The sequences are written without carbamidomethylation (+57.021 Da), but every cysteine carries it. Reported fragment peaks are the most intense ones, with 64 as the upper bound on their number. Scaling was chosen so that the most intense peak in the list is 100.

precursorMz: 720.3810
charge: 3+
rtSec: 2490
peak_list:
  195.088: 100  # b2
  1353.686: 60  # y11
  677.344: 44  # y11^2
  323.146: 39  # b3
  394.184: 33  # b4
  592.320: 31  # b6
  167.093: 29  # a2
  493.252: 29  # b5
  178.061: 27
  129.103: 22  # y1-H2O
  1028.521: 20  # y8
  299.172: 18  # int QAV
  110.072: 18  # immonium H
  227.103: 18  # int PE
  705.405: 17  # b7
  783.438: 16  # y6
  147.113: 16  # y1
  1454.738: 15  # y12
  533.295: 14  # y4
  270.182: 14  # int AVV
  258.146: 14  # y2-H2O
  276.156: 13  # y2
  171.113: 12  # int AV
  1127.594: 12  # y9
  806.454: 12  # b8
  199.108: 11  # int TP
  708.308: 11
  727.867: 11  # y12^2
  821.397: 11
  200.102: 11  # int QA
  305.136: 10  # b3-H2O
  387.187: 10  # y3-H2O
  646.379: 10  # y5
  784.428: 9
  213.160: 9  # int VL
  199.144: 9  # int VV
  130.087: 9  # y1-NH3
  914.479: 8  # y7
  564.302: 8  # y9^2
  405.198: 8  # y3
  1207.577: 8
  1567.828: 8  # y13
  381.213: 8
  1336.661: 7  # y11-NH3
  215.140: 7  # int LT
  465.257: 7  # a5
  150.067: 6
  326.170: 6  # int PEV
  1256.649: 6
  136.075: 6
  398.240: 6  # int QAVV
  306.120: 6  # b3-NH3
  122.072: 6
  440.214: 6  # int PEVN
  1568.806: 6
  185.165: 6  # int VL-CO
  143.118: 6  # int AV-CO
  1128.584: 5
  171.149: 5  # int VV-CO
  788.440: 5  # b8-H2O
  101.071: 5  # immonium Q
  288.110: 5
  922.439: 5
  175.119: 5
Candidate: GHQAVVLTPEVNMHIKEEK
Confidence in the match: confident
Bond coverage: 16 of 18
Source protein: UDP-glucuronosyltransferase 1A4 (UGT1A4, P22310)
Residues: 55-73
Neutral mass: 2158.121 Da

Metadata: The analysed material came from Homo sapiens. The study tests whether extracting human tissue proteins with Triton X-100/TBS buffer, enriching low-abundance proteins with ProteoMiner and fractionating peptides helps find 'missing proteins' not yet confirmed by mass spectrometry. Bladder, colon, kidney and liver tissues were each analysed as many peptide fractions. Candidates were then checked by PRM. Recorded for this sample: material: liver tissue; method: LC-MS/MS, Q Exactive HF. Digestion enzyme: trypsin. Fragmentation | HCD.